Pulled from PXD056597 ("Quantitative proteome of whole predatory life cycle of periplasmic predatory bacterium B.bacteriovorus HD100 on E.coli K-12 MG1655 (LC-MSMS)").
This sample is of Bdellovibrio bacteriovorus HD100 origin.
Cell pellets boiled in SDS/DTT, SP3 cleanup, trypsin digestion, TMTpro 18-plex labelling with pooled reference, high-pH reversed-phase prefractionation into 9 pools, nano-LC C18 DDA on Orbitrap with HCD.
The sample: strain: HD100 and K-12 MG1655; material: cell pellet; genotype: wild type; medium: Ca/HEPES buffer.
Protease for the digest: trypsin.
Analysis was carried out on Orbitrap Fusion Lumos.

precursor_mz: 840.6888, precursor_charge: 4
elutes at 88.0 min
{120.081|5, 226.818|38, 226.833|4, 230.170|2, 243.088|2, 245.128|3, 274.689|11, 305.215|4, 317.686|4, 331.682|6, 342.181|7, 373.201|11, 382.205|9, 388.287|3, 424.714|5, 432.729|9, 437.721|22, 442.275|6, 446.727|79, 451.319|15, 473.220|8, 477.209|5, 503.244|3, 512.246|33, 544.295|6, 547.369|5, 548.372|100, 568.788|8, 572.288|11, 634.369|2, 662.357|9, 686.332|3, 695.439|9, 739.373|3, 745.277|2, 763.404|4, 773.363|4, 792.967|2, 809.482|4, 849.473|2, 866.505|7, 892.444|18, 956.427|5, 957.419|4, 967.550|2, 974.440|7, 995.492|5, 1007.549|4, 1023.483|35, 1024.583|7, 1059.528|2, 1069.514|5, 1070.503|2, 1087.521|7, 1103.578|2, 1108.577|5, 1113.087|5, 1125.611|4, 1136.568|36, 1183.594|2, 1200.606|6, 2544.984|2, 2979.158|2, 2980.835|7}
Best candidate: [TMTpro]-HGYTEMIPPFMVNSNSLLGTGNFPK[TMTpro], 0.99
Theoretical neutral mass: 3358.7339 Da | Precursor error: -2.3 ppm | Intensity explained: 75% | Cleavages seen: 13 of 24 | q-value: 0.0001 | Order taken from the database: G2-Y3, P8-F10, M11-G19
Explained peaks:
- imm F, 120.081
- int PF, 245.128
- y2++, 274.689
- cleaved tag, 305.215
- b3++, 331.682
- int MIP, 342.181
- b4-H2O++, 373.201
- b4++, 382.205
- b5-H2O++, 437.721
- b1, 442.275
- b5++, 446.727
- y1, 451.319
- int PPFM, 473.220
- b6-H2O++, 503.244
- b6++, 512.246
- y2, 548.372
- b7++, 568.788
- int PPFMV, 572.288
- b3, 662.357
- int PPFMVN, 686.332
- y3, 695.439
- b10++, 739.373
- b4, 763.404
- y4, 809.482
- y5-NH3, 849.473
- y5, 866.505
- b5, 892.444
- y6, 967.550
- a6, 995.492
- y7-NH3, 1007.549
- b6, 1023.483
- y18-H2O++, 1103.578
- a7, 1108.577
- b7, 1136.568